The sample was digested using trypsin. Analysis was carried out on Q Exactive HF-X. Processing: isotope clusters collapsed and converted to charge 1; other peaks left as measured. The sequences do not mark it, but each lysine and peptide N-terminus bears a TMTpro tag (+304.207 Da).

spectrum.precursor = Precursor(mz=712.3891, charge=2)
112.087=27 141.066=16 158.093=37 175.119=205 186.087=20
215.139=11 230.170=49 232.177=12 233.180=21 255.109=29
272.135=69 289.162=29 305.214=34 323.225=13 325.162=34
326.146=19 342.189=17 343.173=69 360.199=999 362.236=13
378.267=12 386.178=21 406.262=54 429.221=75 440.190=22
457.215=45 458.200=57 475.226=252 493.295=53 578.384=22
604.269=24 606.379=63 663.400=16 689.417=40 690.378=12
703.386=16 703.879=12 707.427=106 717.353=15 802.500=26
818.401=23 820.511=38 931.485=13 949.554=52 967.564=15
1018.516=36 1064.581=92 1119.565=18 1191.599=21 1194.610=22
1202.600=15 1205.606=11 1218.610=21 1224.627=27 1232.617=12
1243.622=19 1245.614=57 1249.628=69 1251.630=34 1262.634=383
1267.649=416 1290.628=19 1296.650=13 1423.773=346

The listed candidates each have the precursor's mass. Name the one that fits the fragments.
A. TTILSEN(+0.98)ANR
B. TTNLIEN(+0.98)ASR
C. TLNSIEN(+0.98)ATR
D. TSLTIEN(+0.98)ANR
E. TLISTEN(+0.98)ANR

The answer is D, TSLTIEN(+0.98)ANR. Compare the matched b and y ions: 10 for A, 3 for B, 3 for C, 16 for D and 10 for E.

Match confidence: 0.99
Annotation: R-NH3 immonium at 112.087 | y1-NH3 at 158.093 | y1 at 175.119 | AN internal at 186.087 | LT internal at 215.139 | y2-NH3 at 272.135 | y2 at 289.162 | tag ion at 305.214 | y3-H2O at 342.189 | y3-NH3 at 343.173 | y3 at 360.199 | a1 at 378.267 | b1 at 406.262 | y4-H2O at 457.215 | y4-NH3 at 458.200 | y4 at 475.226 | b2 at 493.295 | a3 at 578.384 | y5 at 604.269 | b3 at 606.379 | b4-H2O at 689.417 | parent-H2O++ at 703.386 | parent-NH3++ at 703.879 | b4 at 707.427 | y6 at 717.353 | b5-H2O at 802.500 | y7 at 818.401 | b5 at 820.511 | y8 at 931.485 | b6 at 949.554 | y9 at 1018.516 | b7 at 1064.581 | parent at 1423.773